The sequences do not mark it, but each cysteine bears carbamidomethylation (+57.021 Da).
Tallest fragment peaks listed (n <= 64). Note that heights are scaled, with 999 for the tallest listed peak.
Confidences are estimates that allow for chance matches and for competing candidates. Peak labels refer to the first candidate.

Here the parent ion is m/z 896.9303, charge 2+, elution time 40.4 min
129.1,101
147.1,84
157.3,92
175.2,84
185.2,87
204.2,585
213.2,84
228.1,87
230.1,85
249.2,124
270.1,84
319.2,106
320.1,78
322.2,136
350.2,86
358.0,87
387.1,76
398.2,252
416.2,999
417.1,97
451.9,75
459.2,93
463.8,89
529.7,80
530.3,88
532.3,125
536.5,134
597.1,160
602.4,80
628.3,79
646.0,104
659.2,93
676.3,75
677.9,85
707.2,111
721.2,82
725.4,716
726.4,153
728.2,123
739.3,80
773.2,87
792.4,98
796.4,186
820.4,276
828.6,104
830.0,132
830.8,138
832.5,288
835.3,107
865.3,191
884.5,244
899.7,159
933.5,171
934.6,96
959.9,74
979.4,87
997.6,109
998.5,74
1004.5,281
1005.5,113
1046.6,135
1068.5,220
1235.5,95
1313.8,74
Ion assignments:
ion	m/z
y4	416.2
y7	725.4
y2	204.2
b8	884.5
b10	1068.5
y8	796.4
y7 13C	726.4
y10	1046.6
b2	249.2
b9	997.6
y3	319.2
y1-H2O	129.1
y4 13C	417.1
y15^2+	773.2
y1	147.1
y6	628.3
b6	676.3
b9 13C	998.5
Possible identities: {"TM(ox)AENLAHIAPPDPDGK": "99%"}
PTMs: oxidation on M2
Calculated monoisotopic mass: 1791.8461 Da
Error: -0.1 ppm
Share of listed intensity explained: 44%
Bond coverage: 11 of 16
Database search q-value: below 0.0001
Source protein: Dihydroxy-acid dehydratase (ilvD, I7FCR6)
Position in protein: 363-379
Neutral mass: 1791.846 Da
Residues whose order the peaks leave open: T1-M2, A3-L6, P12-D13

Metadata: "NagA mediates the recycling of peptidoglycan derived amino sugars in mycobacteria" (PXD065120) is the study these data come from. The sample analysed here came from Mycolicibacterium smegmatis. Experimental condition: material: whole cells; medium: Middlebrook 7H9; time: mid-exponential phase (OD600 0.8); genotype: wild type. The peptides result from digestion with trypsin. These spectra were measured on Orbitrap Fusion. Fragment masses are of low resolution, good to about 0.5 m/z.